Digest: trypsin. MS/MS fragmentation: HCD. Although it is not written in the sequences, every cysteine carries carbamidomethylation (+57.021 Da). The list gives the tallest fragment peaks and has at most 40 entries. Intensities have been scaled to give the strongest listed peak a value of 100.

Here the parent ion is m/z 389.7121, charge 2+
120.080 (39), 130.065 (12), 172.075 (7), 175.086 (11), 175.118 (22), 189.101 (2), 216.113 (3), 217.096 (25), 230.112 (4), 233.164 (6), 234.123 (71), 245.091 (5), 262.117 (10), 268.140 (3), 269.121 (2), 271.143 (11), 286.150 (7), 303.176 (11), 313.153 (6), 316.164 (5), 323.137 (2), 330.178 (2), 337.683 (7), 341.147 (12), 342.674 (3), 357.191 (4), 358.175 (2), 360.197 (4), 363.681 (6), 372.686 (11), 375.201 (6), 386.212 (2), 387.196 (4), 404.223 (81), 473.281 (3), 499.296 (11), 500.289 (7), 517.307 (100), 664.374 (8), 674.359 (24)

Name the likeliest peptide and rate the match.
NFLTQR (prob. 0.99)

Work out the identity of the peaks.
y4	517.307
y3	404.223
a2	234.123
imm(F)	120.080
y1	175.118
y2	303.176
y4-H2O	499.296
b2	262.117
y5	664.374
y2-NH3	286.150
b3	375.201
b2-NH3	245.091
int. TQ	230.112
b3-H2O	357.191
y3-NH3	387.196
b3-NH3	358.175
y3-H2O	386.212

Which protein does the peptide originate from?
Uncharacterized protein C10orf62 (C10orf62, Q5T681), residues 181 to 186.